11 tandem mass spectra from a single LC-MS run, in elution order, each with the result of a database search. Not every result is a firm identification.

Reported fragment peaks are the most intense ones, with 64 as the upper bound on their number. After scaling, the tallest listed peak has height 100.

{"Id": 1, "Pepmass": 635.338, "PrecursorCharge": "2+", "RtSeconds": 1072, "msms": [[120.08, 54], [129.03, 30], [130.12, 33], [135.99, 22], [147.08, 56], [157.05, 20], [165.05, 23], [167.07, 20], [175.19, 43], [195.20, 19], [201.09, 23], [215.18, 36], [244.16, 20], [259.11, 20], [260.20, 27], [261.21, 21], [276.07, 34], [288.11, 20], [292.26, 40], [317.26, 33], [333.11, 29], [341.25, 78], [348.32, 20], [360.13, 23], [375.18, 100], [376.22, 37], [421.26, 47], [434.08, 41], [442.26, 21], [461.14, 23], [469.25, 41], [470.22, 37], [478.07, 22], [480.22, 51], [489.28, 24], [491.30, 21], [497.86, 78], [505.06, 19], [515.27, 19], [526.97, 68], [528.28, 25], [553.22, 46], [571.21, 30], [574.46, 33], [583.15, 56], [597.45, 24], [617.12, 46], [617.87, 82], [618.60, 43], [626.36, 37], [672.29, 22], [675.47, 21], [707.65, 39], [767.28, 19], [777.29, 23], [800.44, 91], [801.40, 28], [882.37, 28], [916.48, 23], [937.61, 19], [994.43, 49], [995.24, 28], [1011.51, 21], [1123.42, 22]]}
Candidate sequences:
1. FQGHGAGNLAGLK (firm, 99%)
Share of listed intensity explained: 30% | Taxon: Homo sapiens | Neutral mass: 1268.661 Da
Fragment annotation:
ion	m/z
y1-H2O	129.03
y1	147.08
b2-NH3	259.11
y2	260.20
b2	276.07
y3	317.26
b3	333.11
y10++	469.25
y11++	497.86
precursor-H2O++	626.36
y7	672.29
y9	800.44
y9 M+1	801.40
b9	882.37
y10	937.61
y11	994.43
y11 M+1	995.24
b12	1123.42

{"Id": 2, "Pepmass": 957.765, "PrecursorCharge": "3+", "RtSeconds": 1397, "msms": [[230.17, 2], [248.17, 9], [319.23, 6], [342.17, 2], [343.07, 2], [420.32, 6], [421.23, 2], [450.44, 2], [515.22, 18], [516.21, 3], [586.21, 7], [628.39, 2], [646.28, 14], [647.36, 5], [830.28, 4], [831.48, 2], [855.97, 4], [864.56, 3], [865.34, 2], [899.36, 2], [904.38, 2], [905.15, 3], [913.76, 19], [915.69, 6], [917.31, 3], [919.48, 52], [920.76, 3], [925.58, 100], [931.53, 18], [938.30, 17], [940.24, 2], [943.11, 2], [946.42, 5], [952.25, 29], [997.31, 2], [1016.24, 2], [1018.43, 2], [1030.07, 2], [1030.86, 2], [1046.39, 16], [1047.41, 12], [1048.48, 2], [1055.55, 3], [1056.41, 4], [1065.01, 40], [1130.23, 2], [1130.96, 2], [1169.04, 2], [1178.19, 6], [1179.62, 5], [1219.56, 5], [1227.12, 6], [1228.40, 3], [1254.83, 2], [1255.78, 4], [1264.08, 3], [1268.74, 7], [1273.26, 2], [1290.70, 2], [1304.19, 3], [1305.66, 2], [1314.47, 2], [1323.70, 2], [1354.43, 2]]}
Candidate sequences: unassigned
Neutral mass: 2870.273 Da

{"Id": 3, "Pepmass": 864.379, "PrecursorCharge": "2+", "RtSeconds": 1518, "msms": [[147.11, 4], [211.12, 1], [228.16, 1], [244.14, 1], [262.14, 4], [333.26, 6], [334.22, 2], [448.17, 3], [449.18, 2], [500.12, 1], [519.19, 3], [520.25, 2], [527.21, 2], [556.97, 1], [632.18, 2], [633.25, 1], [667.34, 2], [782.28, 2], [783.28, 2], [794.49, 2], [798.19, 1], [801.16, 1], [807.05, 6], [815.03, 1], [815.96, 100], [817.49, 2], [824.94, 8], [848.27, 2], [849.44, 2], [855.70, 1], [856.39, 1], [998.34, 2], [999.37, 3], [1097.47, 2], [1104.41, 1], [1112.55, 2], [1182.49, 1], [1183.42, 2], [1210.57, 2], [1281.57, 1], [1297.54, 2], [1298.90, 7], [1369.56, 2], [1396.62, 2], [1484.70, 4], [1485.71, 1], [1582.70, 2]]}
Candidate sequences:
1. ARLGEAS[Phospho]DSELADADK (good, 95%)
Share of listed intensity explained: 18% | Taxon: Homo sapiens | Neutral mass: 1726.743 Da
Fragment annotation:
ion	m/z
y1	147.11
b2-NH3	211.12
y2	262.14
y3	333.26
y4	448.17
y5	519.19
b5	527.21
b7-H3PO4	667.34
b8-H3PO4	782.28
b10-H3PO4	998.34
y10-H2O	1112.55
b12-H3PO4	1182.49
y11-H2O	1183.42
b13-H3PO4	1297.54
y13-H2O	1369.56

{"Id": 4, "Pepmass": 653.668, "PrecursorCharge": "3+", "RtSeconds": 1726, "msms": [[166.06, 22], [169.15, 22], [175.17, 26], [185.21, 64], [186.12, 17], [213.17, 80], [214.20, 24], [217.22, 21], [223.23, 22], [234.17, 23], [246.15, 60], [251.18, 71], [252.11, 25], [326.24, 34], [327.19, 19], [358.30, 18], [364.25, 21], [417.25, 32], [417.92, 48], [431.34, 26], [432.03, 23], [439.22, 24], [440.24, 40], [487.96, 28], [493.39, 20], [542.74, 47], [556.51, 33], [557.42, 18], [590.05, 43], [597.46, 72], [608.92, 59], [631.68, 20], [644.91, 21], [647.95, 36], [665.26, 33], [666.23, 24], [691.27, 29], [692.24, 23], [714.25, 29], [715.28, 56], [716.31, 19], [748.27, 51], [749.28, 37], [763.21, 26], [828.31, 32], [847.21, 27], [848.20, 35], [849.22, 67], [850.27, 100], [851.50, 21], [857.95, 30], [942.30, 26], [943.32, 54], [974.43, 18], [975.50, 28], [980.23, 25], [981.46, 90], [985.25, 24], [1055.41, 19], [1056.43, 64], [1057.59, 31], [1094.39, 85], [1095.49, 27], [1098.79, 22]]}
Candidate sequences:
1. ERLEHPVLHVSWN[Deamidated]DAR (fair, 80%)
Neutral mass: 1957.982 Da
Fragment annotation:
ion	m/z
y1	175.17
y2	246.15
b7++	431.34
b8++	487.96
y8++	493.39
b9++	556.51
b5	665.26
y7	848.20
b8	974.43
y8	985.25

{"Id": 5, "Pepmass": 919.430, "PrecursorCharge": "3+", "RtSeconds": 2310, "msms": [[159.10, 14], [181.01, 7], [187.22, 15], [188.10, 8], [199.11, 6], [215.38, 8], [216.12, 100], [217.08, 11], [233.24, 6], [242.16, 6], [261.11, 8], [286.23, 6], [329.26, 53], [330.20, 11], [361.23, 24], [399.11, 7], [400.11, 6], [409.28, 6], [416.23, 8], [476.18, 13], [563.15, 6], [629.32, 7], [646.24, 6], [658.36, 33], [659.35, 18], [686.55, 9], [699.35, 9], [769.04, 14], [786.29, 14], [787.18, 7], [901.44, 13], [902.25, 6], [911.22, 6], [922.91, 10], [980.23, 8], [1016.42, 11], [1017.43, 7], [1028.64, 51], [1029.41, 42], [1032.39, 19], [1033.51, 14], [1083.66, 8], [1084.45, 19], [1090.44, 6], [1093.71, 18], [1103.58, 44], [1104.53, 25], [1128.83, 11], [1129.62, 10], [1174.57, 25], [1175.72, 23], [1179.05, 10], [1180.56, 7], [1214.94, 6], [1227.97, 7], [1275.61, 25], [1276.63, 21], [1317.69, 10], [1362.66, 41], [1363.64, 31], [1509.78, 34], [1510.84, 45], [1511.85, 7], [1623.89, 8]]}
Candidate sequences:
1. SVVNTAEPDADEEETHPVDLSSLSSK (fair, 75%)
Neutral mass: 2755.268 Da
Fragment annotation:
ion	m/z
a2	159.10
b2	187.22
y2-H2O	216.12
y5++	261.11
b3	286.23
y7++	361.23
y4-H2O	416.23
b17++	911.22
y17++	922.91
y18++	980.23
y19++	1028.64
y10	1032.39
y10 M+1	1033.51
y20-NH3++ or y20-H2O++	1084.45
y21++	1128.83
y22++	1179.05

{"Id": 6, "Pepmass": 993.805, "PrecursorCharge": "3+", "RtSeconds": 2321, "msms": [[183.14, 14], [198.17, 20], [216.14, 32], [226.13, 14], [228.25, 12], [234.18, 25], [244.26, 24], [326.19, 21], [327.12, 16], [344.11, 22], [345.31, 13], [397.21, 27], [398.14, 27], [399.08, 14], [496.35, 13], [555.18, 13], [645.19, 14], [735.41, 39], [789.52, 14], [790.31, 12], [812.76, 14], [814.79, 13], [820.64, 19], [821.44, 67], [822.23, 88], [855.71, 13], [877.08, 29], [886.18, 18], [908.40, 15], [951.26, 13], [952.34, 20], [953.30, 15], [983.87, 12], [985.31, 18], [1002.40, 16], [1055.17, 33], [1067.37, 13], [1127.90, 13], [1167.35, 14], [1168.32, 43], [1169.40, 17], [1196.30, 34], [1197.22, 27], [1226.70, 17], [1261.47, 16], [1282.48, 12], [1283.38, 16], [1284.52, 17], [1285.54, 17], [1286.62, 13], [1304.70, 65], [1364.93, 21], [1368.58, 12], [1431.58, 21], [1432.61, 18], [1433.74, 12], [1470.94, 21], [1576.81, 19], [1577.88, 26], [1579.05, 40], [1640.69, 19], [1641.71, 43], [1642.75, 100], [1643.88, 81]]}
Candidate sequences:
1. GSVQSEGPGAPAHSC[Carbamidomethyl]SPPC[Carbamidomethyl]LSTSLQEIPK picked at isotope +1 (tentative, 60%)
Neutral mass: 2978.393 Da (M+1 peak)
Fragment annotation:
ion	m/z
a3	216.14
b3-H2O or y2-H2O	226.13
y2 or b3	244.26
a4	344.11
b7	645.19
y13++	735.41
y9	1002.40
y19++	1055.17
y23++	1196.30
b27++ or y26++	1368.58

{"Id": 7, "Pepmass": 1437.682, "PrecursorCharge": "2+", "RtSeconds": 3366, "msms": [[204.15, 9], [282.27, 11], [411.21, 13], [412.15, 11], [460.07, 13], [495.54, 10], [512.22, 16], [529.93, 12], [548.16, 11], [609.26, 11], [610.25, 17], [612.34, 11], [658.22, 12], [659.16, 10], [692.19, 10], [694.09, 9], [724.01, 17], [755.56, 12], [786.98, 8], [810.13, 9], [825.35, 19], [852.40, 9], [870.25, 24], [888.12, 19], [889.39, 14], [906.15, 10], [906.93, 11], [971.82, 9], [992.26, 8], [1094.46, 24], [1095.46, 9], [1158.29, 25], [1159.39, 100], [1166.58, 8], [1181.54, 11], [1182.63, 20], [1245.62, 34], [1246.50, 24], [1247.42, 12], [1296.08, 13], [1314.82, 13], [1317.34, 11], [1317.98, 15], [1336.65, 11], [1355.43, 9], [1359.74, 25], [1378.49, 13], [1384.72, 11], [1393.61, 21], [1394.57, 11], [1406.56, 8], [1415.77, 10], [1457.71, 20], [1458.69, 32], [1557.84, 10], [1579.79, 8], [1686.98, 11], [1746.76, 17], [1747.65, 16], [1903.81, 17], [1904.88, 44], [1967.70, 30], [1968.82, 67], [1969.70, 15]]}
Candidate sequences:
1. ETTDTEQTPGQEVVLSPGSFM[Oxidation]SITFR picked at isotope +1 (tentative, 55%)
Neutral mass: 2873.349 Da (M+1 peak)
Fragment annotation:
ion	m/z
b5	548.16
b8-NH3	889.39
b8	906.15
y10	1158.29
y11	1245.62
y11 M+1	1246.50
b12	1317.34
y13	1457.71
y18	1967.70

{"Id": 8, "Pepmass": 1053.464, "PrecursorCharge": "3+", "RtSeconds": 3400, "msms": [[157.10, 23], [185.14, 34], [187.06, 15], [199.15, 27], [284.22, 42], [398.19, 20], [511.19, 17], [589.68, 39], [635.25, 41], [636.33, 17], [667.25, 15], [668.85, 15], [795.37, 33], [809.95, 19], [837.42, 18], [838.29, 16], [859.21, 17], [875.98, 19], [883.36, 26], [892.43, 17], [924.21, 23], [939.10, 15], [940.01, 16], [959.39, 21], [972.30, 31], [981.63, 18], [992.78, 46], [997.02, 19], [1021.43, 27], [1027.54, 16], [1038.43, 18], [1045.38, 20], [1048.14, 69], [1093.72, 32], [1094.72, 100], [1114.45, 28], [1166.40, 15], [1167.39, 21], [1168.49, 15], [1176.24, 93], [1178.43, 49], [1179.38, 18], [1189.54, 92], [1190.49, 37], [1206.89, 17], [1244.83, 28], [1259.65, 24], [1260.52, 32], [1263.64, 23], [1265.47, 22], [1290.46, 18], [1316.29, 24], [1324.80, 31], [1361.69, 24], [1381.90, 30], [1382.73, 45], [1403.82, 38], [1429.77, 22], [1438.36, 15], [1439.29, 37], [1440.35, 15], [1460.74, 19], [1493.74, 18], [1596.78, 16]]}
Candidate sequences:
1. ALVLDC[Carbamidomethyl]HYPEDEVGQEDEAESDIFSIR, carrying a sodium ion in place of a proton (+21.982 Da) at an undetermined site (tentative, 40%)
Neutral mass: 3157.370 Da
Fragment annotation:
ion	m/z
a2 or y1-H2O	157.10
b2	185.14
b4++	199.15
b3	284.22
y5	635.25
y5 M+1	636.33
y7	837.42
y22+++	883.36
y24+++	959.39
b8	972.30
b17++	997.02
y18++	1045.38
y19++	1093.72
y10	1166.40
y11-H2O	1263.64
y23++	1381.90
y24++	1438.36

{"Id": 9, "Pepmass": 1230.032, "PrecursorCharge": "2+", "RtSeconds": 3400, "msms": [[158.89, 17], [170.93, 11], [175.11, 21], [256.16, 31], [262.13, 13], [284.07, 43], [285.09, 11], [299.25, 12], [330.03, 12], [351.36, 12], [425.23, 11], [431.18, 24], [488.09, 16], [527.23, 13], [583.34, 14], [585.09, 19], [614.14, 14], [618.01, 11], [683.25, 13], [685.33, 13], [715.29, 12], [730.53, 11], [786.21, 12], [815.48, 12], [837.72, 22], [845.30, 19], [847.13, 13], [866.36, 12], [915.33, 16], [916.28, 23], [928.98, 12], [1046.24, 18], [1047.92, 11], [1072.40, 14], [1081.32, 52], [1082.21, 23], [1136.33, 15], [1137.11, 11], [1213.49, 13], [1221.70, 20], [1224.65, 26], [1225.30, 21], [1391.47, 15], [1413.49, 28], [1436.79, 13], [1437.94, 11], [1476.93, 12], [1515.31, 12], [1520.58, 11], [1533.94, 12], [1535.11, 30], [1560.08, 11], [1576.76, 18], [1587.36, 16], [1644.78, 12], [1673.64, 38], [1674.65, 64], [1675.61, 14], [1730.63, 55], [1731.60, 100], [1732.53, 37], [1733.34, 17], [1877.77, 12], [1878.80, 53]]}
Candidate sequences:
1. GIQPWFGPGEETNMGSWC[Carbamidomethyl]YSR (firm, 99%)
Share of listed intensity explained: 28% | Taxon: Homo sapiens | Neutral mass: 2458.049 Da
Fragment annotation:
ion	m/z
Imm-W	158.89
b2	170.93
y1	175.11
y2	262.13
b3	299.25
y3	425.23
y4	585.09
b7	786.21
b8-NH3	866.36
y7	915.33
y8	1046.24
y18++	1081.32
b13	1413.49
y13	1576.76
y14	1673.64
y15	1730.63
y16	1877.77

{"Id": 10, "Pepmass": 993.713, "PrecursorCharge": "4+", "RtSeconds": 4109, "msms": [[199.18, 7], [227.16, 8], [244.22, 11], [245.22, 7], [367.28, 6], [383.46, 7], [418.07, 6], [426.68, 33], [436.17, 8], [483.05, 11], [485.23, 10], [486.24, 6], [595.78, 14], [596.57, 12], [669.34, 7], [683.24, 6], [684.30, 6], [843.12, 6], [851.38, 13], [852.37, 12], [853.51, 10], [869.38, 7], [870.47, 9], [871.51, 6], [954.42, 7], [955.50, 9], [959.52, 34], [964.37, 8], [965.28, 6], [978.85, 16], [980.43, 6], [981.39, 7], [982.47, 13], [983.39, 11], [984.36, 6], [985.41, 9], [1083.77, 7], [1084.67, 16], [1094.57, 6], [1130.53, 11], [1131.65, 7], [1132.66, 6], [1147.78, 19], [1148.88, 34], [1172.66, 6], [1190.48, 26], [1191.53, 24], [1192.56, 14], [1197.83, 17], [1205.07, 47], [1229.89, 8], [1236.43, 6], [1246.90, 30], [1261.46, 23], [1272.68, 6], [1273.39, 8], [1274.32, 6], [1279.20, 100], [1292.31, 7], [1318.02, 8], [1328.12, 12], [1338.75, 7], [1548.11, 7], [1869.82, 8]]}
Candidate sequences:
1. SHFEDM[Oxidation]IDYFC[Carbamidomethyl]DIHEPLQLLIFPEGTDLTENSK picked at isotope +2 (tentative, 45%)
Neutral mass: 3970.823 Da (M+2 peak)
Fragment annotation:
ion	m/z
y9++ or b4-H2O	483.05
y11++	595.78
y12++	669.34
y17++	959.52
y9	964.37
y9 M+1	965.28
b15++	978.85
b17++	1083.77
b18++	1147.78
y11-H2O	1172.66
y11	1190.48
y11 M+1	1191.53
y21++	1197.83
a10	1273.39
y26++	1548.11

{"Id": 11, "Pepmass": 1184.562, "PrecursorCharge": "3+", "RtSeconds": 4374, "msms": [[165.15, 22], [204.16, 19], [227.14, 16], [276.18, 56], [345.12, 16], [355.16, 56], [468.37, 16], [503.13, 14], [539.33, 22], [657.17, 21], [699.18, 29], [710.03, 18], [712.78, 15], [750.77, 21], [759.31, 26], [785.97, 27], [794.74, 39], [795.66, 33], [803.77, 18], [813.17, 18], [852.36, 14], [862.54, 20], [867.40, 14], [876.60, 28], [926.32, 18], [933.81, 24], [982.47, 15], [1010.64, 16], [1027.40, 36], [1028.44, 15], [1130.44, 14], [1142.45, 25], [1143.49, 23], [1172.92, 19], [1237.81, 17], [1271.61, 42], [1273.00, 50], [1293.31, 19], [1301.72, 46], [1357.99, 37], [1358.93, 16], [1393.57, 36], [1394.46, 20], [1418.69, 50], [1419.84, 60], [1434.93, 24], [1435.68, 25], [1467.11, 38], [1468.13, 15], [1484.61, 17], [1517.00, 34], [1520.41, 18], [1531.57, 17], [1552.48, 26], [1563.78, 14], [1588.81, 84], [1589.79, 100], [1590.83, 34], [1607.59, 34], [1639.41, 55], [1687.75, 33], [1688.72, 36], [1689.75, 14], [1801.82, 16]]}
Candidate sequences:
1. FQSSAVM[Oxidation]ALQEASEAYLVGLFEDTNLC[Carbamidomethyl]AIHAK and a sodium ion in place of a proton (+21.982 Da), position not fixed by the fragments (good, 90%)
Taxon: Homo sapiens | Neutral mass: 3550.664 Da
Fragment annotation:
ion	m/z
b2	276.18
b3-H2O	345.12
y3	355.16
y4	468.37
b5-H2O	503.13
y5	539.33
y6	699.18
y12++	710.03
b14++	759.31
b16-H2O++	867.40
b16++	876.60
y8	926.32
y17++ or b18++	982.47
y9	1027.40
y9 M+1	1028.44
y10	1142.45
y10 M+1	1143.49
y11	1271.61
y24++	1357.99
y25++	1393.57
y12	1418.69
y26++	1467.11
y13	1531.57
y14	1588.81
y14 M+1	1589.79
y15	1687.75
y15 M+1	1688.72

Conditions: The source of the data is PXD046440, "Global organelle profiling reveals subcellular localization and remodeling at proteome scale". The study covers Homo sapiens and Human coronavirus OC43. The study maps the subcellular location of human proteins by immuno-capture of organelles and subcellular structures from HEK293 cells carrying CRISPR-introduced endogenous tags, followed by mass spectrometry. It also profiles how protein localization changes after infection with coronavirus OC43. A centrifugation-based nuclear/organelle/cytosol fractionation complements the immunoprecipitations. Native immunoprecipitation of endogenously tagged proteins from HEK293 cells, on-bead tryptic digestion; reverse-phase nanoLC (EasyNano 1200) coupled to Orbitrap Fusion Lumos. The sample: strain: HEK293; material: cells. Digestion protease: trypsin. Spectra from Orbitrap Fusion Lumos, fragmentation method HCD. MS2 resolution: low (0.5 m/z tolerance).